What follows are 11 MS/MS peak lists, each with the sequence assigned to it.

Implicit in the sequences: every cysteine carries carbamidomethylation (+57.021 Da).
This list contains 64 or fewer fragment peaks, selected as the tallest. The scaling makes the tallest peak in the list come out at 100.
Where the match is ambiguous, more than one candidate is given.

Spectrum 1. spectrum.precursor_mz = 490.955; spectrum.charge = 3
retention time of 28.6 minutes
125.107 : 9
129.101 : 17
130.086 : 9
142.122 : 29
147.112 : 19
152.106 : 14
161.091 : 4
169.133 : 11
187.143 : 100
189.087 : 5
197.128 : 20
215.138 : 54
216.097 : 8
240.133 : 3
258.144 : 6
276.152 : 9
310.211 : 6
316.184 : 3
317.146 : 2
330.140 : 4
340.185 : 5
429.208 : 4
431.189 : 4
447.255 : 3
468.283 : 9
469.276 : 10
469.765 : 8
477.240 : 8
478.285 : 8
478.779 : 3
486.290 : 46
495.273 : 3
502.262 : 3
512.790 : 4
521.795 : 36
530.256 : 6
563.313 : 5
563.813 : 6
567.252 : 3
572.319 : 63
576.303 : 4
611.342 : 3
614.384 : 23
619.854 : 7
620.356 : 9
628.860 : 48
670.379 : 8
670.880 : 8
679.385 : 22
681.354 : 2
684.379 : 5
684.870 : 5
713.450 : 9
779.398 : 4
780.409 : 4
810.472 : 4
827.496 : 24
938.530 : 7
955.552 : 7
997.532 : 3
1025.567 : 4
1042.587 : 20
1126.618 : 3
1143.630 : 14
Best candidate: LTLTSQNVKPLEK
Conf.: 0.99
Precursor neutral mass: 1469.843 Da; Order not fixed by the main ion series: P10-L11
Labelled peaks:
125.107 : 9 <?>
129.101 : 17 <y1-H2O>
130.086 : 9 <y1-NH3>
142.122 : 29 <?>
147.112 : 19 <y1>
152.106 : 14 <?>
161.091 : 4 <internal-TS-CO>
169.133 : 11 <?>
187.143 : 100 <a2>
189.087 : 5 <internal-TS>
197.128 : 20 <b2-H2O>
215.138 : 54 <b2>
216.097 : 8 <internal-SQ>
240.133 : 3 <?>
258.144 : 6 <y2-H2O>
276.152 : 9 <y2>
310.211 : 6 <b3-H2O>
316.184 : 3 <internal-TLT>
317.146 : 2 <internal-TSQ>
330.140 : 4 <internal-SQN>
340.185 : 5 <internal-PLE>
429.208 : 4 <internal-SQNV>
431.189 : 4 <internal-TSQN>
447.255 : 3 <?>
468.283 : 9 <y4-H2O>
469.276 : 10 <y8-H2O²⁺>
469.765 : 8 <y8-NH3²⁺>
477.240 : 8 <?>
478.285 : 8 <?>
478.779 : 3 <?>
486.290 : 46 <y4>
495.273 : 3 <?>
502.262 : 3 <?>
512.790 : 4 <y9-H2O²⁺>
521.795 : 36 <y9²⁺>
530.256 : 6 <?>
563.313 : 5 <y10-H2O²⁺>
563.813 : 6 <y10-H2O²⁺ isotope>
567.252 : 3 <?>
572.319 : 63 <y10²⁺>
576.303 : 4 <?>
611.342 : 3 <?>
614.384 : 23 <y5>
619.854 : 7 <y11-H2O²⁺>
620.356 : 9 <y11-H2O²⁺ isotope>
628.860 : 48 <y11²⁺>
670.379 : 8 <y12-H2O²⁺>
670.880 : 8 <y12-H2O²⁺ isotope>
679.385 : 22 <y12²⁺>
681.354 : 2 <?>
684.379 : 5 <?>
684.870 : 5 <?>
713.450 : 9 <y6>
779.398 : 4 <?>
780.409 : 4 <?>
810.472 : 4 <y7-NH3>
827.496 : 24 <y7>
938.530 : 7 <y8-NH3>
955.552 : 7 <y8>
997.532 : 3 <?>
1025.567 : 4 <?>
1042.587 : 20 <y9>
1126.618 : 3 <?>
1143.630 : 14 <y10>

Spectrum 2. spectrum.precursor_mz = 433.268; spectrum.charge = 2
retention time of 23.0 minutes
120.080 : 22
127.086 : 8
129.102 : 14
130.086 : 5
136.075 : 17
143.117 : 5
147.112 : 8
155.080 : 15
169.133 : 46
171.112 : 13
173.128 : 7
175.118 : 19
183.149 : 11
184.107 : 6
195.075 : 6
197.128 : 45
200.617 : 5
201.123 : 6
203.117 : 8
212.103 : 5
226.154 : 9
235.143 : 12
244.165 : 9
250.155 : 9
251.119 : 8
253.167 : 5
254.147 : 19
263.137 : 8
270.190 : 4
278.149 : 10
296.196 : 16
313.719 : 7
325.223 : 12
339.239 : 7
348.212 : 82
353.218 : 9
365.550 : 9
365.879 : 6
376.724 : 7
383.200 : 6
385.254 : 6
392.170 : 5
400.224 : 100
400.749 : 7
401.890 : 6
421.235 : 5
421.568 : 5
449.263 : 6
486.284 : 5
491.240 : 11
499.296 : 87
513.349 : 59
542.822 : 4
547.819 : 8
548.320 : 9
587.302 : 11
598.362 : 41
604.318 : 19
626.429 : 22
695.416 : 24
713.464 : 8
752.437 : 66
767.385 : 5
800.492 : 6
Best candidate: IGPVVPQR
Conf.: 0.99
Precursor neutral mass: 864.521 Da; Order not fixed by the main ion series: P6-Q7
Labelled peaks:
120.080 : 22 <?>
127.086 : 8 <internal-GP-CO>
129.102 : 14 <?>
130.086 : 5 <?>
136.075 : 17 <?>
143.117 : 5 <a2>
147.112 : 8 <?>
155.080 : 15 <internal-GP>
169.133 : 46 <internal-PV-CO>
171.112 : 13 <b2>
173.128 : 7 <?>
175.118 : 19 <y1>
183.149 : 11 <?>
184.107 : 6 <?>
195.075 : 6 <?>
197.128 : 45 <internal-PV>
200.617 : 5 <?>
201.123 : 6 <?>
203.117 : 8 <?>
212.103 : 5 <?>
226.154 : 9 <?>
235.143 : 12 <?>
244.165 : 9 <?>
250.155 : 9 <y4²⁺>
251.119 : 8 <?>
253.167 : 5 <?>
254.147 : 19 <internal-GPV>
263.137 : 8 <?>
270.190 : 4 <?>
278.149 : 10 <?>
296.196 : 16 <internal-PVV>
313.719 : 7 <?>
325.223 : 12 <?>
339.239 : 7 <?>
348.212 : 82 <y6²⁺>
353.218 : 9 <internal-GPVV>
365.550 : 9 <?>
365.879 : 6 <?>
376.724 : 7 <y7²⁺>
383.200 : 6 <y3-NH3>
385.254 : 6 <?>
392.170 : 5 <?>
400.224 : 100 <y3>
400.749 : 7 <?>
401.890 : 6 <?>
421.235 : 5 <?>
421.568 : 5 <?>
449.263 : 6 <?>
486.284 : 5 <?>
491.240 : 11 <?>
499.296 : 87 <y4>
513.349 : 59 <?>
542.822 : 4 <?>
547.819 : 8 <?>
548.320 : 9 <?>
587.302 : 11 <?>
598.362 : 41 <y5>
604.318 : 19 <?>
626.429 : 22 <?>
695.416 : 24 <y6>
713.464 : 8 <?>
752.437 : 66 <y7>
767.385 : 5 <?>
800.492 : 6 <?>

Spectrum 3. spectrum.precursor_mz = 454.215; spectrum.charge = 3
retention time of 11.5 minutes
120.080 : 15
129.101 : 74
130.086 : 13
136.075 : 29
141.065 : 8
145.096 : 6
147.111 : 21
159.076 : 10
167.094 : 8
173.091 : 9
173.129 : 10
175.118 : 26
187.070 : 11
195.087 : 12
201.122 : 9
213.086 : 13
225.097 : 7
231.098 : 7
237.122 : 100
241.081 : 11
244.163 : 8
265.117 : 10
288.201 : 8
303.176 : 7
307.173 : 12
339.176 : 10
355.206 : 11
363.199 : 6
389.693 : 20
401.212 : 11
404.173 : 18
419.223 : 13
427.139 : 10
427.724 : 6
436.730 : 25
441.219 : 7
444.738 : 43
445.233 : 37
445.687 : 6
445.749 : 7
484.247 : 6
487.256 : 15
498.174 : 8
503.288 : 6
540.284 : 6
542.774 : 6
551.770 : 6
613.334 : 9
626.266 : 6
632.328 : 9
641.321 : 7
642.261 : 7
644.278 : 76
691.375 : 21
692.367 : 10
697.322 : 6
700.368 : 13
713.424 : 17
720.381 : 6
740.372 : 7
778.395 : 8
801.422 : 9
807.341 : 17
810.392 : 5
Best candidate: EEETATSHITSR
Conf.: 0.99
Precursor neutral mass: 1359.623 Da; Order not fixed by the main ion series: H8-I9, T10-S11
Labelled peaks:
120.080 : 15 <?>
129.101 : 74 <?>
130.086 : 13 <?>
136.075 : 29 <?>
141.065 : 8 <?>
145.096 : 6 <?>
147.111 : 21 <?>
159.076 : 10 <?>
167.094 : 8 <?>
173.091 : 9 <?>
173.129 : 10 <?>
175.118 : 26 <y1>
187.070 : 11 <?>
195.087 : 12 <?>
201.122 : 9 <?>
213.086 : 13 <?>
225.097 : 7 <?>
231.098 : 7 <a2>
237.122 : 100 <?>
241.081 : 11 <b2-H2O>
244.163 : 8 <?>
265.117 : 10 <?>
288.201 : 8 <?>
303.176 : 7 <?>
307.173 : 12 <y5²⁺>
339.176 : 10 <?>
355.206 : 11 <?>
363.199 : 6 <y3>
389.693 : 20 <?>
401.212 : 11 <y7²⁺>
404.173 : 18 <?>
419.223 : 13 <?>
427.139 : 10 <?>
427.724 : 6 <y8-H2O²⁺>
436.730 : 25 <y8²⁺>
441.219 : 7 <?>
444.738 : 43 <?>
445.233 : 37 <?>
445.687 : 6 <?>
445.749 : 7 <?>
484.247 : 6 <?>
487.256 : 15 <y9²⁺>
498.174 : 8 <?>
503.288 : 6 <?>
540.284 : 6 <?>
542.774 : 6 <y10-H2O²⁺>
551.770 : 6 <y10²⁺>
613.334 : 9 <y5>
626.266 : 6 <?>
632.328 : 9 <?>
641.321 : 7 <?>
642.261 : 7 <?>
644.278 : 76 <?>
691.375 : 21 <?>
692.367 : 10 <?>
697.322 : 6 <?>
700.368 : 13 <y6>
713.424 : 17 <?>
720.381 : 6 <?>
740.372 : 7 <?>
778.395 : 8 <?>
801.422 : 9 <y7>
807.341 : 17 <?>
810.392 : 5 <?>

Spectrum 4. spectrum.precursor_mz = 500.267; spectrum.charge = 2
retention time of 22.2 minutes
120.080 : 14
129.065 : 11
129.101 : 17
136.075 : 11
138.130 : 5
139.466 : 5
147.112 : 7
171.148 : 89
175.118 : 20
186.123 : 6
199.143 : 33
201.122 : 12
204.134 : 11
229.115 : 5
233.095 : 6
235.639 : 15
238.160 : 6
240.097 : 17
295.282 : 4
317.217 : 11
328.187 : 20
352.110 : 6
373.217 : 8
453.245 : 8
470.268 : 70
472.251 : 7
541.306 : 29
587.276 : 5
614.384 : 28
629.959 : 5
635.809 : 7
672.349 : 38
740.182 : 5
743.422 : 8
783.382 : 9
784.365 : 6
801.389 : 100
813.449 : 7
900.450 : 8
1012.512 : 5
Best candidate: VVEMAPPTR
Conf.: 0.99
Precursor neutral mass: 998.519 Da; Order not fixed by the main ion series: P7-T8
Labelled peaks:
120.080 : 14 <?>
129.065 : 11 <?>
129.101 : 17 <?>
136.075 : 11 <?>
138.130 : 5 <?>
139.466 : 5 <?>
147.112 : 7 <?>
171.148 : 89 <a2>
175.118 : 20 <y1>
186.123 : 6 <?>
199.143 : 33 <b2>
201.122 : 12 <?>
204.134 : 11 <?>
229.115 : 5 <?>
233.095 : 6 <?>
235.639 : 15 <y4²⁺>
238.160 : 6 <?>
240.097 : 17 <?>
295.282 : 4 <?>
317.217 : 11 <?>
328.187 : 20 <b3>
352.110 : 6 <?>
373.217 : 8 <y3>
453.245 : 8 <y4-NH3>
470.268 : 70 <y4>
472.251 : 7 <?>
541.306 : 29 <y5>
587.276 : 5 <?>
614.384 : 28 <?>
629.959 : 5 <?>
635.809 : 7 <?>
672.349 : 38 <y6>
740.182 : 5 <?>
743.422 : 8 <?>
783.382 : 9 <y7-H2O>
784.365 : 6 <y7-NH3>
801.389 : 100 <y7>
813.449 : 7 <?>
900.450 : 8 <y8>
1012.512 : 5 <?>

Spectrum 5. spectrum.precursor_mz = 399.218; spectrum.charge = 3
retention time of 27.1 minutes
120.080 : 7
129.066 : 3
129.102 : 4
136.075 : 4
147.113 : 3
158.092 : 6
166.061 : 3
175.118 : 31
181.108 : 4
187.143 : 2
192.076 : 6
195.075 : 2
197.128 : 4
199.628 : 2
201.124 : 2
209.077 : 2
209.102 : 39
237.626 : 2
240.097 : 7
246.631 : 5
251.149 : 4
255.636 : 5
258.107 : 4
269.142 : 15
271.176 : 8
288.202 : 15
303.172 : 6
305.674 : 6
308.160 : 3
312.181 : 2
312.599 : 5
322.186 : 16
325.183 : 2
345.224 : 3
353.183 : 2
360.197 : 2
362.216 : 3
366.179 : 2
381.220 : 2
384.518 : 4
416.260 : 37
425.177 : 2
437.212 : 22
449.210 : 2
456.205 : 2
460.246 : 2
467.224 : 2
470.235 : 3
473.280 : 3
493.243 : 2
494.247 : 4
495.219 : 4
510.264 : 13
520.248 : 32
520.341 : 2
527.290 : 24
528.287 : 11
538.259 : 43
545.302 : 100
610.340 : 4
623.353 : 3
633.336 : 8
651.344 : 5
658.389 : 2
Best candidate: AHLDTIEQLR
Conf.: 0.99
Precursor neutral mass: 1194.632 Da; Order not fixed by the main ion series: A1-H2
Labelled peaks:
120.080 : 7 <?>
129.066 : 3 <?>
129.102 : 4 <?>
136.075 : 4 <?>
147.113 : 3 <?>
158.092 : 6 <y1-NH3>
166.061 : 3 <?>
175.118 : 31 <y1>
181.108 : 4 <a2>
187.143 : 2 <?>
192.076 : 6 <?>
195.075 : 2 <?>
197.128 : 4 <?>
199.628 : 2 <?>
201.124 : 2 <?>
209.077 : 2 <?>
209.102 : 39 <b2>
237.626 : 2 <?>
240.097 : 7 <internal-EQ-H2O>
246.631 : 5 <?>
251.149 : 4 <internal-HL>
255.636 : 5 <?>
258.107 : 4 <internal-EQ>
269.142 : 15 <?>
271.176 : 8 <y2-NH3>
288.202 : 15 <y2>
303.172 : 6 <?>
305.674 : 6 <?>
308.160 : 3 <?>
312.181 : 2 <?>
312.599 : 5 <?>
322.186 : 16 <b3>
325.183 : 2 <?>
345.224 : 3 <?>
353.183 : 2 <?>
360.197 : 2 <?>
362.216 : 3 <?>
366.179 : 2 <?>
381.220 : 2 <?>
384.518 : 4 <?>
416.260 : 37 <y3>
425.177 : 2 <?>
437.212 : 22 <b4>
449.210 : 2 <?>
456.205 : 2 <?>
460.246 : 2 <?>
467.224 : 2 <internal-HLDT>
470.235 : 3 <?>
473.280 : 3 <?>
493.243 : 2 <?>
494.247 : 4 <?>
495.219 : 4 <?>
510.264 : 13 <a5>
520.248 : 32 <b5-H2O>
520.341 : 2 <?>
527.290 : 24 <y4-H2O>
528.287 : 11 <?>
538.259 : 43 <b5>
545.302 : 100 <y4>
610.340 : 4 <?>
623.353 : 3 <a6>
633.336 : 8 <b6-H2O>
651.344 : 5 <b6>
658.389 : 2 <y5>

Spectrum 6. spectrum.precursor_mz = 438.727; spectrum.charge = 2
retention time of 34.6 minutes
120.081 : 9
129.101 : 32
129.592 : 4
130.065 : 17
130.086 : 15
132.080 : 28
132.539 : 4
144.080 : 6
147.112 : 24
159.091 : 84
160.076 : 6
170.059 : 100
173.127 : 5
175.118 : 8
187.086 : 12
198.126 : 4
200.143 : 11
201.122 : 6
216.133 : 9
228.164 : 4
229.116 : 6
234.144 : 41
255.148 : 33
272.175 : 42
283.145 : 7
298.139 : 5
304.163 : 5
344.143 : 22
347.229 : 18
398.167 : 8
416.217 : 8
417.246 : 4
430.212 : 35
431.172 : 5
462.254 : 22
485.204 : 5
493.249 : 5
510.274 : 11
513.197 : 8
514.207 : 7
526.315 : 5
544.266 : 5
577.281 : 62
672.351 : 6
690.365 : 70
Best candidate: WLDDLSK
Conf.: 0.99
Precursor neutral mass: 875.439 Da; Order not fixed by the main ion series: none
Labelled peaks:
120.081 : 9 <?>
129.101 : 32 <y1-H2O>
129.592 : 4 <?>
130.065 : 17 <?>
130.086 : 15 <y1-NH3>
132.080 : 28 <?>
132.539 : 4 <?>
144.080 : 6 <?>
147.112 : 24 <y1>
159.091 : 84 <immonium W>
160.076 : 6 <?>
170.059 : 100 <?>
173.127 : 5 <internal-LS-CO>
175.118 : 8 <?>
187.086 : 12 <?>
198.126 : 4 <?>
200.143 : 11 <?>
201.122 : 6 <internal-LS>
216.133 : 9 <y2-H2O>
228.164 : 4 <?>
229.116 : 6 <internal-LD>
234.144 : 41 <y2>
255.148 : 33 <?>
272.175 : 42 <a2>
283.145 : 7 <?>
298.139 : 5 <?>
304.163 : 5 <?>
344.143 : 22 <internal-LDD>
347.229 : 18 <y3>
398.167 : 8 <?>
416.217 : 8 <?>
417.246 : 4 <?>
430.212 : 35 <precursor-NH3²⁺>
431.172 : 5 <?>
462.254 : 22 <y4>
485.204 : 5 <?>
493.249 : 5 <?>
510.274 : 11 <?>
513.197 : 8 <?>
514.207 : 7 <?>
526.315 : 5 <?>
544.266 : 5 <?>
577.281 : 62 <y5>
672.351 : 6 <y6-H2O>
690.365 : 70 <y6>

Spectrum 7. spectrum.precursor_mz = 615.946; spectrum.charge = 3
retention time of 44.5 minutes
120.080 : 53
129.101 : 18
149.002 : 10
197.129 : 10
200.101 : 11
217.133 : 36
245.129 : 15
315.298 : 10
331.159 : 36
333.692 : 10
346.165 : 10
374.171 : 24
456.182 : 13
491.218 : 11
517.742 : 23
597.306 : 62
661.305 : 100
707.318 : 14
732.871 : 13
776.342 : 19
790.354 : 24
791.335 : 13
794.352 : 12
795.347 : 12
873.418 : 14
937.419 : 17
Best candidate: QAFSGFSSPFEPNM(ox)QR
Conf.: 0.90
Precursor neutral mass: 1844.816 Da; Order not fixed by the main ion series: Q1-A2, F3-G5, F6-S8, P12-R16
Labelled peaks:
120.080 : 53 <immonium F>
129.101 : 18 <?>
149.002 : 10 <?>
197.129 : 10 <?>
200.101 : 11 <b2>
217.133 : 36 <internal-PF-CO>
245.129 : 15 <internal-PF>
315.298 : 10 <?>
331.159 : 36 <y5²⁺>
333.692 : 10 <?>
346.165 : 10 <?>
374.171 : 24 <internal-PFE>
456.182 : 13 <?>
491.218 : 11 <b5>
517.742 : 23 <y8²⁺>
597.306 : 62 <y5-CH4SO>
661.305 : 100 <y5>
707.318 : 14 <b7-H2O>
732.871 : 13 <?>
776.342 : 19 <?>
790.354 : 24 <y6>
791.335 : 13 <?>
794.352 : 12 <b8-H2O>
795.347 : 12 <?>
873.418 : 14 <y7-CH4SO>
937.419 : 17 <y7>

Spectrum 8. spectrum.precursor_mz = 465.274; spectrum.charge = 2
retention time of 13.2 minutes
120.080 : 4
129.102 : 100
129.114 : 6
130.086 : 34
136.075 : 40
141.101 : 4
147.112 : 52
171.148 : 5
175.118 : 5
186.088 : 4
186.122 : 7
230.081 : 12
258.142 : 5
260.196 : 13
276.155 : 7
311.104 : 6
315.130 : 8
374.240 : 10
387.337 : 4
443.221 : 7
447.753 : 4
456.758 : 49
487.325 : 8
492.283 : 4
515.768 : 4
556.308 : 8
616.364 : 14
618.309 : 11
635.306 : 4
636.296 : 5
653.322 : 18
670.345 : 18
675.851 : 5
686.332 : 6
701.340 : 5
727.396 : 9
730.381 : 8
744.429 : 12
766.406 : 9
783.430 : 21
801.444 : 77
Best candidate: KGQELNLK
Conf.: 0.99
Precursor neutral mass: 928.533 Da; Order not fixed by the main ion series: none
Labelled peaks:
120.080 : 4 <?>
129.102 : 100 <y1-H2O>
129.114 : 6 <?>
130.086 : 34 <y1-NH3>
136.075 : 40 <?>
141.101 : 4 <?>
147.112 : 52 <y1>
171.148 : 5 <?>
175.118 : 5 <?>
186.088 : 4 <internal-GQ>
186.122 : 7 <b2>
230.081 : 12 <?>
258.142 : 5 <?>
260.196 : 13 <y2>
276.155 : 7 <?>
311.104 : 6 <?>
315.130 : 8 <internal-GQE>
374.240 : 10 <y3>
387.337 : 4 <?>
443.221 : 7 <b4>
447.753 : 4 <?>
456.758 : 49 <precursor-NH3²⁺>
487.325 : 8 <y4>
492.283 : 4 <?>
515.768 : 4 <?>
556.308 : 8 <b5>
616.364 : 14 <y5>
618.309 : 11 <?>
635.306 : 4 <?>
636.296 : 5 <?>
653.322 : 18 <b6-NH3>
670.345 : 18 <b6>
675.851 : 5 <?>
686.332 : 6 <?>
701.340 : 5 <?>
727.396 : 9 <y6-NH3>
730.381 : 8 <?>
744.429 : 12 <y6>
766.406 : 9 <b7-NH3>
783.430 : 21 <b7>
801.444 : 77 <y7>

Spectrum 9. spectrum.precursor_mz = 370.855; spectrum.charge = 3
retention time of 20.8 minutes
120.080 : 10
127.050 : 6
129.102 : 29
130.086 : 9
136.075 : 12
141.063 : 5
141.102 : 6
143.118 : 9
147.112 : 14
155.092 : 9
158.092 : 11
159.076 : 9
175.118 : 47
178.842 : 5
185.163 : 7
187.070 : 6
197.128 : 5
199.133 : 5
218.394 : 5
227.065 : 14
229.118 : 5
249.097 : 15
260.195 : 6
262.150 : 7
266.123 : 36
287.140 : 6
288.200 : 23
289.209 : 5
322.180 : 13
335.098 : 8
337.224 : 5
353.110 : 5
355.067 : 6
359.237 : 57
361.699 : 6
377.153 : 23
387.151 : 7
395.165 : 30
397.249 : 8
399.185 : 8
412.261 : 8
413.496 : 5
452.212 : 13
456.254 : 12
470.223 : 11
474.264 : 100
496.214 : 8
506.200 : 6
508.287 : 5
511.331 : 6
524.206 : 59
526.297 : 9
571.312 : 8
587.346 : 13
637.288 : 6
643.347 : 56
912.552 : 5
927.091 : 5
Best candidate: HQEELDALR
Conf.: 0.99
Precursor neutral mass: 1109.543 Da; Order not fixed by the main ion series: H1-Q2
Labelled peaks:
120.080 : 10 <?>
127.050 : 6 <?>
129.102 : 29 <?>
130.086 : 9 <?>
136.075 : 12 <?>
141.063 : 5 <?>
141.102 : 6 <?>
143.118 : 9 <?>
147.112 : 14 <?>
155.092 : 9 <?>
158.092 : 11 <y1-NH3>
159.076 : 9 <internal-DA-CO>
175.118 : 47 <y1>
178.842 : 5 <?>
185.163 : 7 <?>
187.070 : 6 <internal-DA>
197.128 : 5 <?>
199.133 : 5 <?>
218.394 : 5 <?>
227.065 : 14 <?>
229.118 : 5 <internal-LD>
249.097 : 15 <b2-NH3>
260.195 : 6 <?>
262.150 : 7 <?>
266.123 : 36 <b2>
287.140 : 6 <?>
288.200 : 23 <y2>
289.209 : 5 <?>
322.180 : 13 <?>
335.098 : 8 <?>
337.224 : 5 <?>
353.110 : 5 <?>
355.067 : 6 <?>
359.237 : 57 <y3>
361.699 : 6 <?>
377.153 : 23 <b3-H2O>
387.151 : 7 <internal-QEE>
395.165 : 30 <b3>
397.249 : 8 <?>
399.185 : 8 <?>
412.261 : 8 <?>
413.496 : 5 <?>
452.212 : 13 <?>
456.254 : 12 <y4-H2O>
470.223 : 11 <?>
474.264 : 100 <y4>
496.214 : 8 <a4>
506.200 : 6 <b4-H2O>
508.287 : 5 <?>
511.331 : 6 <?>
524.206 : 59 <b4>
526.297 : 9 <?>
571.312 : 8 <?>
587.346 : 13 <y5>
637.288 : 6 <b5>
643.347 : 56 <?>
912.552 : 5 <?>
927.091 : 5 <?>

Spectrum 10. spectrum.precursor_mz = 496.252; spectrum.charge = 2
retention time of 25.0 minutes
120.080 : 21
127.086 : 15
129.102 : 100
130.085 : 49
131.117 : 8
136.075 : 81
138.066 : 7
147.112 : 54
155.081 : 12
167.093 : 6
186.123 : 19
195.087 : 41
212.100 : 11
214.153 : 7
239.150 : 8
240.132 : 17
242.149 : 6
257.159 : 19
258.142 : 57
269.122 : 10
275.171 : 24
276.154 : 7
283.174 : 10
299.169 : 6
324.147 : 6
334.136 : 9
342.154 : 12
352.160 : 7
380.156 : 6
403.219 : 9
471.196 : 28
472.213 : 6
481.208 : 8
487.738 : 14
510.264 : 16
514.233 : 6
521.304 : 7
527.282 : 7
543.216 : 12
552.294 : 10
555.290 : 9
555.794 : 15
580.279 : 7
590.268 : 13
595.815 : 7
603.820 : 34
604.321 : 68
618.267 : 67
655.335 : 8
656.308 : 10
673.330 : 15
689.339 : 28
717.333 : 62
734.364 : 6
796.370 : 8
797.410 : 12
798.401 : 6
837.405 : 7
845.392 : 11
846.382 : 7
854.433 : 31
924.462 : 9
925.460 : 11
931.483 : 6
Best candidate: HGFEFVQK
Conf.: 0.99
Precursor neutral mass: 990.489 Da; Order not fixed by the main ion series: none
Labelled peaks:
120.080 : 21 <immonium F>
127.086 : 15 <?>
129.102 : 100 <y1-H2O>
130.085 : 49 <y1-NH3>
131.117 : 8 <?>
136.075 : 81 <?>
138.066 : 7 <?>
147.112 : 54 <y1>
155.081 : 12 <?>
167.093 : 6 <a2>
186.123 : 19 <?>
195.087 : 41 <b2>
212.100 : 11 <?>
214.153 : 7 <?>
239.150 : 8 <?>
240.132 : 17 <?>
242.149 : 6 <?>
257.159 : 19 <y2-H2O>
258.142 : 57 <y2-NH3>
269.122 : 10 <?>
275.171 : 24 <y2>
276.154 : 7 <?>
283.174 : 10 <?>
299.169 : 6 <?>
324.147 : 6 <b3-H2O>
334.136 : 9 <internal-GFE>
342.154 : 12 <b3>
352.160 : 7 <?>
380.156 : 6 <?>
403.219 : 9 <?>
471.196 : 28 <b4>
472.213 : 6 <?>
481.208 : 8 <internal-GFEF>
487.738 : 14 <precursor-NH3²⁺>
510.264 : 16 <?>
514.233 : 6 <?>
521.304 : 7 <y4>
527.282 : 7 <?>
543.216 : 12 <?>
552.294 : 10 <?>
555.290 : 9 <?>
555.794 : 15 <?>
580.279 : 7 <?>
590.268 : 13 <a5>
595.815 : 7 <?>
603.820 : 34 <?>
604.321 : 68 <?>
618.267 : 67 <b5>
655.335 : 8 <?>
656.308 : 10 <?>
673.330 : 15 <?>
689.339 : 28 <a6>
717.333 : 62 <b6>
734.364 : 6 <?>
796.370 : 8 <?>
797.410 : 12 <y6>
798.401 : 6 <?>
837.405 : 7 <y7-NH3>
845.392 : 11 <b7>
846.382 : 7 <?>
854.433 : 31 <y7>
924.462 : 9 <?>
925.460 : 11 <?>
931.483 : 6 <?>

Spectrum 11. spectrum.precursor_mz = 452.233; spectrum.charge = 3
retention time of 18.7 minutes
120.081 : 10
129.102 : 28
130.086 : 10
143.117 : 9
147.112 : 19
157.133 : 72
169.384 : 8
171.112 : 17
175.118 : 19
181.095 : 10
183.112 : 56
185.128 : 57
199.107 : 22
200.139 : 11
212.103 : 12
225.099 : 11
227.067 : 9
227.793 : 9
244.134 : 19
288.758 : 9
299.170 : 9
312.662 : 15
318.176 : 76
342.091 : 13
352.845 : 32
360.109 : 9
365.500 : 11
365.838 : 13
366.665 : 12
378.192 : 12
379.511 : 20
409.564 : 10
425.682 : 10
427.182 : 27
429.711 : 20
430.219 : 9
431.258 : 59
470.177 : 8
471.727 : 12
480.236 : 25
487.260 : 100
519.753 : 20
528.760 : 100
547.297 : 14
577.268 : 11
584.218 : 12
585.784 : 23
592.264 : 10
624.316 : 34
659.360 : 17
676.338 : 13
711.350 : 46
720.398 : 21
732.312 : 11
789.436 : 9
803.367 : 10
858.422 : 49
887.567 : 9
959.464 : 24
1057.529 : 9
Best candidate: LANPTFSHPSQR
Conf.: 0.99
Precursor neutral mass: 1353.677 Da; Order not fixed by the main ion series: L1-A2, P9-Q11
Labelled peaks:
120.081 : 10 <immonium F>
129.102 : 28 <?>
130.086 : 10 <?>
143.117 : 9 <?>
147.112 : 19 <?>
157.133 : 72 <a2>
169.384 : 8 <?>
171.112 : 17 <internal-PT-CO>
175.118 : 19 <y1>
181.095 : 10 <internal-PT-H2O>
183.112 : 56 <?>
185.128 : 57 <b2>
199.107 : 22 <internal-PT>
200.139 : 11 <?>
212.103 : 12 <internal-NP>
225.099 : 11 <internal-SH>
227.067 : 9 <?>
227.793 : 9 <?>
244.134 : 19 <y4²⁺>
288.758 : 9 <?>
299.170 : 9 <b3>
312.662 : 15 <y5²⁺>
318.176 : 76 <?>
342.091 : 13 <?>
352.845 : 32 <y9³⁺>
360.109 : 9 <?>
365.500 : 11 <?>
365.838 : 13 <?>
366.665 : 12 <?>
378.192 : 12 <?>
379.511 : 20 <?>
409.564 : 10 <?>
425.682 : 10 <?>
427.182 : 27 <?>
429.711 : 20 <y7²⁺>
430.219 : 9 <?>
431.258 : 59 <?>
470.177 : 8 <?>
471.727 : 12 <y8-NH3²⁺>
480.236 : 25 <y8²⁺>
487.260 : 100 <y4>
519.753 : 20 <y9-H2O²⁺>
528.760 : 100 <y9²⁺>
547.297 : 14 <?>
577.268 : 11 <y10-NH3²⁺>
584.218 : 12 <?>
585.784 : 23 <y10²⁺>
592.264 : 10 <?>
624.316 : 34 <y5>
659.360 : 17 <?>
676.338 : 13 <?>
711.350 : 46 <y6>
720.398 : 21 <?>
732.312 : 11 <?>
789.436 : 9 <?>
803.367 : 10 <?>
858.422 : 49 <y7>
887.567 : 9 <?>
959.464 : 24 <y8>
1057.529 : 9 <?>

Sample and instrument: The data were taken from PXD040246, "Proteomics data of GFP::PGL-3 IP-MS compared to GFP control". Source species: Caenorhabditis elegans. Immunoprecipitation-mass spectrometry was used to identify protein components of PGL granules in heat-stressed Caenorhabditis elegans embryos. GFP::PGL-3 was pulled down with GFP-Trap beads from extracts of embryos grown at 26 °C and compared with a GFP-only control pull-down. Recorded for this sample: material: embryos; treatment: heat stress (26 °C); extract: GFP-Trap immunoprecipitation. Proteins were proteolysed with trypsin. The instrument was Orbitrap Exploris 480, and the fragmentation method was HCD.